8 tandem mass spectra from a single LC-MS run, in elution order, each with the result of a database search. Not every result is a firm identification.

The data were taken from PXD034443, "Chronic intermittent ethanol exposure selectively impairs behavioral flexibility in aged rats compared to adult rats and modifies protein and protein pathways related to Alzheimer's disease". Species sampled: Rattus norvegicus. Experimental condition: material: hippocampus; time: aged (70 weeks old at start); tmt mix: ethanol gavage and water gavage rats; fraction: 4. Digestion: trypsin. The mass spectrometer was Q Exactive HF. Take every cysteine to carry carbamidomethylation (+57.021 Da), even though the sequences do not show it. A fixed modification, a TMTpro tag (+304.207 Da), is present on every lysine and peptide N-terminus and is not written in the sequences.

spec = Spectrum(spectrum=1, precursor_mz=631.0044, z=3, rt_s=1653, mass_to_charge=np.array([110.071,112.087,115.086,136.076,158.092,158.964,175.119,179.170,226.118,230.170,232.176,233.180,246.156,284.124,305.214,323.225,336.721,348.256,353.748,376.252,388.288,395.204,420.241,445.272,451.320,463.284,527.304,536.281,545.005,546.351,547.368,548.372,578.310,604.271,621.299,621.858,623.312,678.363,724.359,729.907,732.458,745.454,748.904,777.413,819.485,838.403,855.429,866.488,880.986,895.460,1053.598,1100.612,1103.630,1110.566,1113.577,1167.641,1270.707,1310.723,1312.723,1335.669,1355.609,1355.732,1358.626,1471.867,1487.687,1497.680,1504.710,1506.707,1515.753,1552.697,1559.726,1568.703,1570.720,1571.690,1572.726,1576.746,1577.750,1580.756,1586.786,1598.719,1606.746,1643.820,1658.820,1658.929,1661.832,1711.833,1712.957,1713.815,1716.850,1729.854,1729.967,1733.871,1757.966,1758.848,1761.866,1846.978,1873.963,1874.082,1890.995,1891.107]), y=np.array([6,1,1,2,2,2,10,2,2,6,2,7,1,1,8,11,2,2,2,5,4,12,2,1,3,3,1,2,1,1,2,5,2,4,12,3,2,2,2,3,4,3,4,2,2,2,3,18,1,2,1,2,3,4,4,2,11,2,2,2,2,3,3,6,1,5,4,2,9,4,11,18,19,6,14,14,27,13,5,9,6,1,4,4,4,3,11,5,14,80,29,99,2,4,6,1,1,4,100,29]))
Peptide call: ACSTNKPEGYR
Probability correct: 90%
Annotated peaks:
112.087,R-NH3 immonium
136.076,Y immonium
158.092,y1-NH3
175.119,y1
305.214,cleaved tag
348.256,a1
376.252,b1
395.204,y3
527.304,y6^2
536.281,b2
604.271,y5-NH3
621.299,y5
623.312,b3
678.363,y9^2
724.359,b4
748.904,b8^2
777.413,b9^2
838.403,b5
1053.598,y6
1167.641,y7
1270.707,b6
1355.732,y9
1515.753,y10
1890.995,precursor

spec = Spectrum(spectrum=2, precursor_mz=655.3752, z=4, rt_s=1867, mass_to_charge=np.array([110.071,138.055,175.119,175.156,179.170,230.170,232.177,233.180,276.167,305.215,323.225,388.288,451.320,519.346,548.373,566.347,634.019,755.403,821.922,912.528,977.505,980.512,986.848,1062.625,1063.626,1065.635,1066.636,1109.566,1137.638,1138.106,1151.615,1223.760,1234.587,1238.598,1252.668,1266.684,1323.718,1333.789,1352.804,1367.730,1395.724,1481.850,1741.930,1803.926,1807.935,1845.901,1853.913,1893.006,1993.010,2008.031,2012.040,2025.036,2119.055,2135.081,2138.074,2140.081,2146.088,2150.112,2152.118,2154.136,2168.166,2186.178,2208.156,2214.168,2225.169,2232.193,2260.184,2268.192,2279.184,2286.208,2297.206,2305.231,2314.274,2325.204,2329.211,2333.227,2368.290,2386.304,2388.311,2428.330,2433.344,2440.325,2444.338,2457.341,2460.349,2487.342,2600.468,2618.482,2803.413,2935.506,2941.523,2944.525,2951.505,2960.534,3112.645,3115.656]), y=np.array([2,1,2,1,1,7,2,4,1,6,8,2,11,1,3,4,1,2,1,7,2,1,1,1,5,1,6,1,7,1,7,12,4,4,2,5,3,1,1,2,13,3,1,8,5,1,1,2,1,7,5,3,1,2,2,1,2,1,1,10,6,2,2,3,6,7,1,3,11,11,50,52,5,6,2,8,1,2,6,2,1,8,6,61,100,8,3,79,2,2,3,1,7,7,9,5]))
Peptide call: ES(-18.01)SKDEEPQKDK
Probability correct: 10%
Could also be: ESS(-18.01)KDEEPQKDK [10%]; ESSKD(-18.01)EEPQKDK [10%]; E(-18.01)SSKDEEPQKDK [5%]
Annotated peaks, taking the likeliest candidate:
305.215,cleaved tag
451.320,y1
566.347,y2
1137.638,b5
1223.760,y5
1266.684,b6
1352.804,y6
1367.730,a7
1395.724,b7
1481.850,y7
2168.166,b11
2618.482,precursor

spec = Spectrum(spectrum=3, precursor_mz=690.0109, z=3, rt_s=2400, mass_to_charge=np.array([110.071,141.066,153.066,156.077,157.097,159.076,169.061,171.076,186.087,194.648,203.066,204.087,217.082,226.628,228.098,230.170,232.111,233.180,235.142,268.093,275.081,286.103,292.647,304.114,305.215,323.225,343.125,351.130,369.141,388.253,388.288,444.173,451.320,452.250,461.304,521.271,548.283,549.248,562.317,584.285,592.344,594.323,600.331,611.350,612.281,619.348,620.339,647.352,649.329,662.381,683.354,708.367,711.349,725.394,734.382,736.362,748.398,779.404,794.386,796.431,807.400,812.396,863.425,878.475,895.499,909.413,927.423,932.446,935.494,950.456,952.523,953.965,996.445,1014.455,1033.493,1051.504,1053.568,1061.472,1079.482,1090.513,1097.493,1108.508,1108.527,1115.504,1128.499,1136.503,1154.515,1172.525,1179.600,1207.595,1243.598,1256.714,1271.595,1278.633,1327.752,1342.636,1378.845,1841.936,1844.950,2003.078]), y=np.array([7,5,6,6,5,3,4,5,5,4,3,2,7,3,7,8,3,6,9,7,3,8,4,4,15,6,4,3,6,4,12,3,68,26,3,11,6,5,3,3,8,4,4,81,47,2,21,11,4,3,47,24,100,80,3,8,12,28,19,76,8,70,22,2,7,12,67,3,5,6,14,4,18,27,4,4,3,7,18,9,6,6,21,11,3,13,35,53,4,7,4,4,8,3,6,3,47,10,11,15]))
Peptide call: M(+15.99)CVTDSTGVANCK isolated at M+1
Probability correct: 99%
Annotated peaks:
141.066,internal TG-H2O
157.097,internal GV
159.076,internal TG
186.087,internal AN
203.066,internal DS
217.082,internal TD
275.081,internal NC
286.103,internal TDS-H2O
304.114,internal TDS
305.215,cleaved tag
451.320,y1
452.250,b1
548.283,b2-CH4SO
584.285,a2
594.323,y2-NH3
611.350,y2
612.281,b2
647.352,b3-CH4SO
683.354,a3
708.367,y3-NH3
711.349,b3
725.394,y3
748.398,b4-CH4SO
779.404,y4-NH3
794.386,b4-H2O
796.431,y4
812.396,b4
863.425,b5-CH4SO
878.475,y5-NH3
895.499,y5
909.413,b5-H2O
927.423,b5
935.494,y6-NH3
950.456,b6-CH4SO
952.523,y6
996.445,b6-H2O
1014.455,b6
1051.504,b7-CH4SO
1053.568,y7
1097.493,b7-H2O
1108.527,b8-CH4SO
1115.504,b7
1154.515,b8-H2O
1172.525,b8
1207.595,b9-CH4SO
1243.598,a9
1271.595,b9
1278.633,b10-CH4SO
1342.636,b10

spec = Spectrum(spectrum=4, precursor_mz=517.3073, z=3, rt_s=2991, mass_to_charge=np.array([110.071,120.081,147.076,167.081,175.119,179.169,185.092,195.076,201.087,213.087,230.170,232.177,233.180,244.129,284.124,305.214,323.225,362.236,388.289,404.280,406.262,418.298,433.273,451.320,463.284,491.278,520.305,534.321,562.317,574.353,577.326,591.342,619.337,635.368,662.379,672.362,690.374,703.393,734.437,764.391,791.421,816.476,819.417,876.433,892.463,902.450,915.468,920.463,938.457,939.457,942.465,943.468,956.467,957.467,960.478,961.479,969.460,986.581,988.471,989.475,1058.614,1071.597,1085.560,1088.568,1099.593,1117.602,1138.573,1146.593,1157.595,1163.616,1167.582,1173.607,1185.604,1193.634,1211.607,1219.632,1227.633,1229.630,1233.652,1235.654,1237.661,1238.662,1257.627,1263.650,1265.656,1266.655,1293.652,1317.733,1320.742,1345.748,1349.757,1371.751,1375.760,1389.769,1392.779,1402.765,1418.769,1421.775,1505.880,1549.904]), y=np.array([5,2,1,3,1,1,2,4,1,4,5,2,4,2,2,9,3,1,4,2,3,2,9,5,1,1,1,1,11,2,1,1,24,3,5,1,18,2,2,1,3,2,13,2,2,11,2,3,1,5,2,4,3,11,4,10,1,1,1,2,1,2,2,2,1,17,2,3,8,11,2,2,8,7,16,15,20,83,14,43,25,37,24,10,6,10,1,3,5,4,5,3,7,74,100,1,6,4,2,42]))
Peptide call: GTTAVLTEK plus a sodium ion in place of a proton (+21.982 Da), site not determined
Probability correct: 40%
Annotated peaks:
305.214,cleaved tag
362.236,b1
451.320,y1
463.284,b2
635.368,b4
703.393,y3
734.437,b5
816.476,y4
986.581,y6
1071.597,a8
1099.593,b8
1549.904,precursor

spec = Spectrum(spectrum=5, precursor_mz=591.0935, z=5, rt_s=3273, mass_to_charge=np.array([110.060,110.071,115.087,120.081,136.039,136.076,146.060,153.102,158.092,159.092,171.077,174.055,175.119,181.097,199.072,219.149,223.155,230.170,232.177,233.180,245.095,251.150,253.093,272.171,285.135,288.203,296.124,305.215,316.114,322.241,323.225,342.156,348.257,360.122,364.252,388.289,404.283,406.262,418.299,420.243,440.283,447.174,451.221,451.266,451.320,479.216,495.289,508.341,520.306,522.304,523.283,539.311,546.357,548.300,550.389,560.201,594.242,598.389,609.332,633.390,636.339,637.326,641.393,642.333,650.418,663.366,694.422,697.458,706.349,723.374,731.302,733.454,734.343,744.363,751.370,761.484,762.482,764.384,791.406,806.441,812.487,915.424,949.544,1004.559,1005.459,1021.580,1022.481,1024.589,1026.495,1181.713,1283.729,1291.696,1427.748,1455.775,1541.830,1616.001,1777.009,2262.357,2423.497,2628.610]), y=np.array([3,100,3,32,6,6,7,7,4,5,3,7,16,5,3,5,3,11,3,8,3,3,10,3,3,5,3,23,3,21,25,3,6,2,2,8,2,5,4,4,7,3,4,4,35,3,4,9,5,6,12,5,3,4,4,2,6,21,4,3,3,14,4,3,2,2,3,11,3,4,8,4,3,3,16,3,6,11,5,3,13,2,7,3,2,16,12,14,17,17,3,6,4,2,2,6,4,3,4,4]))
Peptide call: W(+31.99)NNTPM(+15.99)DEALHFGHHDVFK
Probability correct: 80%
Could also be: W(+31.99)NNTP(+15.99)MDEALHFGHHDVFK [5%]
Annotated peaks, taking the likeliest candidate:
110.071,H immonium
120.081,F immonium
159.092,W immonium
305.215,cleaved tag
316.114,internal DEA
342.156,internal HFG
360.122,internal PM(+15.99)D
447.174,internal GHHD
451.320,y1
479.216,internal HFGH
495.289,a1
523.283,b1
560.201,internal PM(+15.99)DEA
598.389,y2
609.332,a2
637.326,b2
697.458,y3
723.374,a3
734.343,b3-NH3
751.370,b3
806.441,y11^2
812.487,y4
949.544,y5
1427.748,y9

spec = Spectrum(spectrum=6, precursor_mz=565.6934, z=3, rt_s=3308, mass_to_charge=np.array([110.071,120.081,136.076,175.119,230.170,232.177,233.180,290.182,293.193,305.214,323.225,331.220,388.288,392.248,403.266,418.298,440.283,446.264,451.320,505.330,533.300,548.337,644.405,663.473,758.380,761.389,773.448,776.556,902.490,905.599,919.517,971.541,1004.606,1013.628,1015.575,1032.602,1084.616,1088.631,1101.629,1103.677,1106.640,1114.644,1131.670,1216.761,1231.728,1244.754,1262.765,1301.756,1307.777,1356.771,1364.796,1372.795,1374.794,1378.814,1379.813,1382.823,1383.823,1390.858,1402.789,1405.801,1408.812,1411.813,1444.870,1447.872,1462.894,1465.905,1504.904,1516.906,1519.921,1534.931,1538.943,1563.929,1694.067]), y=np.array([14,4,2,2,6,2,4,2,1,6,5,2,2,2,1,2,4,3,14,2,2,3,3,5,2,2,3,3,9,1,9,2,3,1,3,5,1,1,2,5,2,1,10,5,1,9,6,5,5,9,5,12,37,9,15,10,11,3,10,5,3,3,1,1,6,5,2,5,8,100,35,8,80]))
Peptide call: SIREEIVLK
Probability correct: 90%
Annotated peaks:
305.214,cleaved tag
331.220,b3^2
392.248,b1
451.320,y1
505.330,b2
644.405,b3-NH3
663.473,y3
773.448,b4-NH3
776.556,y4
902.490,b5-NH3
905.599,y5
919.517,b5
1004.606,a6
1015.575,b6-NH3
1032.602,b6
1103.677,a7
1114.644,b7-NH3
1131.670,b7
1216.761,a8
1244.754,b8

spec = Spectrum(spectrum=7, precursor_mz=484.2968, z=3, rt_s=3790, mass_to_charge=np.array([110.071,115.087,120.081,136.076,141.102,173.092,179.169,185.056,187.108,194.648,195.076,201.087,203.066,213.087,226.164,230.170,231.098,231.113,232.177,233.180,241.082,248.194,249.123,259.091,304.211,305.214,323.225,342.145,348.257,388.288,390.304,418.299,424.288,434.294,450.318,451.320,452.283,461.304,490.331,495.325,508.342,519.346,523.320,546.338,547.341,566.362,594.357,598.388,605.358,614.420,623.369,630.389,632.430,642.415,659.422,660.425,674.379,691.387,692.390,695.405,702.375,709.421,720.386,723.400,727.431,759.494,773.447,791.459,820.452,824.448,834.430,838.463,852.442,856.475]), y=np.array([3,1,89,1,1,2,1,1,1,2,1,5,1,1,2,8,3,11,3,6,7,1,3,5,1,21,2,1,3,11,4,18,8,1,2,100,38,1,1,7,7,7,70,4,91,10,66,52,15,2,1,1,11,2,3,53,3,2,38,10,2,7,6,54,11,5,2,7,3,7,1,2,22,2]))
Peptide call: LEIVS(-18.01)DGK
Probability correct: 50%
Could also be: LEIVSD(-18.01)GK [40%]
Annotated peaks, taking the likeliest candidate:
226.164,y1^2
305.214,cleaved tag
390.304,a1
418.299,b1
434.294,y1-NH3
451.320,y1
490.331,y2-H2O
508.342,y2
519.346,a2
547.341,b2
605.358,y3-H2O
623.369,y3
632.430,a3
642.415,b3-H2O
660.425,b3
674.379,y4-H2O
692.390,y4
759.494,b4
773.447,y5-H2O
791.459,y5

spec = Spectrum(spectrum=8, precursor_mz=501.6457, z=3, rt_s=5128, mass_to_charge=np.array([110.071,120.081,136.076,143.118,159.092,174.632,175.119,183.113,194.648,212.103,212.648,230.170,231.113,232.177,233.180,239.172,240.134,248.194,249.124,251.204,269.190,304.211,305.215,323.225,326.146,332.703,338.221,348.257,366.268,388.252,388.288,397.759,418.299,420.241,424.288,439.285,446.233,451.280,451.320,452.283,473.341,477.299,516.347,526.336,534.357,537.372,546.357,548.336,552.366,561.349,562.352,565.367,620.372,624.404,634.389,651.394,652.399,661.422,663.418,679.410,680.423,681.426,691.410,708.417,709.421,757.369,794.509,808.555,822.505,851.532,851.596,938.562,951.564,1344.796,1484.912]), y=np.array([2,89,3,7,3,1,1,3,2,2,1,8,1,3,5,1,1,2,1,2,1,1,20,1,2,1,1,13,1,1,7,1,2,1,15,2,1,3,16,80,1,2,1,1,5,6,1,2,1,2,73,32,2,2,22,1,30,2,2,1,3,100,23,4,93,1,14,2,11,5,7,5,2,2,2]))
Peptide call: FISGIFT(-18.01)K
Probability correct: 90%
Annotated peaks:
120.081,F immonium
231.113,internal FT(-18.01)
305.215,cleaved tag
332.703,y3-NH3^2
397.759,y4^2
424.288,a1
451.320,y1
452.283,b1
516.347,y2-H2O
534.357,y2
537.372,a2
565.367,b2
624.404,a3
634.389,b3-H2O
652.399,b3
663.418,y3-H2O
681.426,y3
691.410,b4-H2O
709.421,b4
794.509,y4
822.505,b5
851.532,y5
938.562,y6
951.564,b6-H2O